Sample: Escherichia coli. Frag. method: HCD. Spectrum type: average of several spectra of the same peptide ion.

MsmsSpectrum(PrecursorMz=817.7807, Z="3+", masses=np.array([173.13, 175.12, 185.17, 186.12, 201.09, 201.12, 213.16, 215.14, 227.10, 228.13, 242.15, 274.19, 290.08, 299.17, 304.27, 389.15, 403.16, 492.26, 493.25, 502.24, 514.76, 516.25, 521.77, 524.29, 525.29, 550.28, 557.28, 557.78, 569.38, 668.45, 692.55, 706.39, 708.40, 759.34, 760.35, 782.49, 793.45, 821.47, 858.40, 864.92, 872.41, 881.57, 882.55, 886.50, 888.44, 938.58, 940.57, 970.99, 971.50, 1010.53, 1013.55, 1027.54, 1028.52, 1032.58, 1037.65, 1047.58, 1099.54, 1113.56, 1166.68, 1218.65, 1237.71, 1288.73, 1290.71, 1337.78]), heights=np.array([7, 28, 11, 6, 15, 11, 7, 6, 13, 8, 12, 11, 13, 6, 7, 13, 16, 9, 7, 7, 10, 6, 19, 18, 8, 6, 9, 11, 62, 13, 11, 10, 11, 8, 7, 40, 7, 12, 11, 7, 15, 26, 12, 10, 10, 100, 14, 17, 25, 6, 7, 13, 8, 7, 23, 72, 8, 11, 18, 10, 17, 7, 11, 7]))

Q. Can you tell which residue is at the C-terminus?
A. The residue is arginine (R).

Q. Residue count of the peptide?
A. The peptide is 24 residues long.

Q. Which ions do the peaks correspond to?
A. 175.12 [y1+ +R]; 274.19 [y2+ +V]; 569.38 [y5+ +PVV]; 668.45 [y6+ +V]; 782.49 [y7+ +N]; 881.57 [y8+ +V]; 938.58 [y9+ +G]; 1037.65 [y10+ +V]; 1166.68 [y11+ +E]; 1237.71 [y12+ +A]; 389.15 [b3+ +C[Carbamidomethyl]DL]; 502.24 [b4+ +I]; 858.40 [b8+]; 971.50 [b9+ +I]; 1028.52 [b10+ +G]; 1099.54 [b11+ +A]; 201.09 [int(AE)]; 242.15 [int(IGA)]

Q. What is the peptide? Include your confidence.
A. C[Carbamidomethyl]DLIADGIIGAV[Oxidation]AEVGVNVPVVVR (0.99)

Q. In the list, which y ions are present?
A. y1, y2, y5, y6, y7, y8, y9, y10, y11 and y12.

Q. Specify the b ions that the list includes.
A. b3, b4, b8, b9, b10 and b11.

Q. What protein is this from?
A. Succinate--CoA ligase [ADP-forming] subunit beta (sucC, P0A836), residues 325 to 348.